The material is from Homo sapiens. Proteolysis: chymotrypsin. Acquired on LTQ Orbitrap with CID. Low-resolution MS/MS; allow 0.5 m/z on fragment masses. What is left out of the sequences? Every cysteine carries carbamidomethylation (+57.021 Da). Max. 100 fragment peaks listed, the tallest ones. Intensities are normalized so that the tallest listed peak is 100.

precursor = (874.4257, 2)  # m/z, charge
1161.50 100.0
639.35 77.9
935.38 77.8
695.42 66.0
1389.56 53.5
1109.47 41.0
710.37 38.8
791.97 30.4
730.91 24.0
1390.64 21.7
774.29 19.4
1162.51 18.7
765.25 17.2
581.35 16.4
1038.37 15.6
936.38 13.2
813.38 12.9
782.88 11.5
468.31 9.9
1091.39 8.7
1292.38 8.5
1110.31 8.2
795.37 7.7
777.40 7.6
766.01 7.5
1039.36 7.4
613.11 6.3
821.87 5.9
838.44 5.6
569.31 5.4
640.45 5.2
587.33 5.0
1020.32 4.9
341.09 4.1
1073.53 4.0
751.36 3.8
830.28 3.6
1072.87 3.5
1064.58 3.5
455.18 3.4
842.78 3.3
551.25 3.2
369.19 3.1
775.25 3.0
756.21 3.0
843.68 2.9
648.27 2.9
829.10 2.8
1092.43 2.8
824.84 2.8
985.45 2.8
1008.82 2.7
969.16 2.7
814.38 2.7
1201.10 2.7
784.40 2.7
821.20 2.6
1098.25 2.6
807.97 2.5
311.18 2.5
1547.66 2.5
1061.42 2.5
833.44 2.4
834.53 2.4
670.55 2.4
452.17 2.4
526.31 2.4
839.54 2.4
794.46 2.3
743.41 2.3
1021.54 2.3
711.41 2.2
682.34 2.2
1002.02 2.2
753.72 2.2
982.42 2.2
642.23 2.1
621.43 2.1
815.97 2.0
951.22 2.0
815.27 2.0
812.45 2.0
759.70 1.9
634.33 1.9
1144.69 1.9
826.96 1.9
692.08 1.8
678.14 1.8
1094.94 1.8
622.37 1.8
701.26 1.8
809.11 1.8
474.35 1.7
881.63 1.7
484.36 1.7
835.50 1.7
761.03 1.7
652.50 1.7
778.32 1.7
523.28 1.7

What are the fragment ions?
341.09 = b4-H2O, 468.31 = y8++ or y3-NH3, 569.31 = b6-H2O, 581.35 = y10++, 587.33 = b6, 639.35 = y5, 640.45 = y5 iso1, 695.42 = y12++, 710.37 = y6, 711.41 = y6 iso1, 730.91 = y13++, 765.25 = y14-H2O++, 774.29 = y14++, 782.88 = b15-H2O++, 791.97 = b15++, 795.37 = b8-H2O, 813.38 = b8, 814.38 = b8 iso1, 824.84 = y15++, 838.44 = y7, 839.54 = y7 iso1, 935.38 = y8, 936.38 = y8 iso1, 1020.32 = b10-H2O, 1038.37 = b10, 1039.36 = b10 iso1, 1064.58 = y9, 1091.39 = b11-H2O, 1109.47 = b11, 1110.31 = b11 iso1, 1161.50 = y10, 1162.51 = y10 iso1, 1292.38 = y11, 1389.56 = y12, 1390.64 = y12 iso1, 1547.66 = y14

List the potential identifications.
VTSAPMPEPQAPGRYF - near certain

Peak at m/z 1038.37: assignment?
m/z: 1038.37 | Ion: b10 | Description: the first 10 residues (VTSAPMPEPQ), charge 1+

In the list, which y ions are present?
y5, y6, y7, y8, y9, y10, y11, y12, y13, y14 and y15.